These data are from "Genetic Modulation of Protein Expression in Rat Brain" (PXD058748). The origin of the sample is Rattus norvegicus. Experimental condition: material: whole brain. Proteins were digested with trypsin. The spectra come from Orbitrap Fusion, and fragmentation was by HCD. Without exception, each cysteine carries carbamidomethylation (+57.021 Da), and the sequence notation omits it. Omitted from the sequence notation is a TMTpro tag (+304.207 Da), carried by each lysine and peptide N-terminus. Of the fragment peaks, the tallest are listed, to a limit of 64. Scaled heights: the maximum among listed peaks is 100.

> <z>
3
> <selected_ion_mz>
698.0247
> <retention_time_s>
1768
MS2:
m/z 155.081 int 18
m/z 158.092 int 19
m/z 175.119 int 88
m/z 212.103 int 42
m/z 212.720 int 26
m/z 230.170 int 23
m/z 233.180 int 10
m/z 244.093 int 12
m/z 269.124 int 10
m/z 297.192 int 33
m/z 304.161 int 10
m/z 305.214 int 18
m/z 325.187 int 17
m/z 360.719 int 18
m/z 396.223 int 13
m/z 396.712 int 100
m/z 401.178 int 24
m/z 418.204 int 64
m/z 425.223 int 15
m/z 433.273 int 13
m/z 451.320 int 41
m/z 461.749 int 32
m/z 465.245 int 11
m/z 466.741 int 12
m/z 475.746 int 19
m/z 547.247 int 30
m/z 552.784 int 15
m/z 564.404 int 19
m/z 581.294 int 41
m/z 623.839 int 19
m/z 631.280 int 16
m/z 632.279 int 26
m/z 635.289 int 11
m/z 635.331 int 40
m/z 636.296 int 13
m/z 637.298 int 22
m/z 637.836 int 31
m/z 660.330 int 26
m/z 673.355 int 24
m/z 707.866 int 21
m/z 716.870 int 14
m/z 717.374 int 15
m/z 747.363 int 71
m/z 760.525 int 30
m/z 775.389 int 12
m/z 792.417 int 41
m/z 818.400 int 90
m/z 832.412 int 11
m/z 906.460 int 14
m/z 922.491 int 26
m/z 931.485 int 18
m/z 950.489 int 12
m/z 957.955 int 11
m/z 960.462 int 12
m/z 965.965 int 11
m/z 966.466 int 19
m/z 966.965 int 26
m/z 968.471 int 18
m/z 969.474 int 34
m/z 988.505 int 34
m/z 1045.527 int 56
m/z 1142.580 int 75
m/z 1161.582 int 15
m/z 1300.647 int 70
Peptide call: RESDGTPGGLASLENER 99%
Modifications: only the fixed ones | Error: +0.3 ppm | Neutral mass: 2091.052 Da
Fragment ions:
mz,ion
396.71,b_4++
818.40,y_7
175.12,y_1
1142.58,y_11
747.36,y_6
1300.65,y_13
418.20,y_3
1045.53,y_10
212.10,int. PGG
581.29,b_9++
792.42,b_4
988.51,y_9
637.84,b_10++
547.25,y_4
922.49,a_6
660.33,y_5
673.36,b_11++
401.18,y_3-NH3
707.87,b_12-H2O++
475.75,b_6++
158.09,y_1-NH3
931.49,y_8
155.08,int. PG
305.21,intact tag
325.19,int. PGGL
717.37,b_12++ isotope
1161.58,b_9
425.22,b_5++
552.78,b_8++
716.87,b_12++
396.22,int. PGGLA
466.74,b_6-H2O++
775.39,b_4-NH3
244.09,int. EN
950.49,b_6
832.41,b_5-NH3
304.16,y_2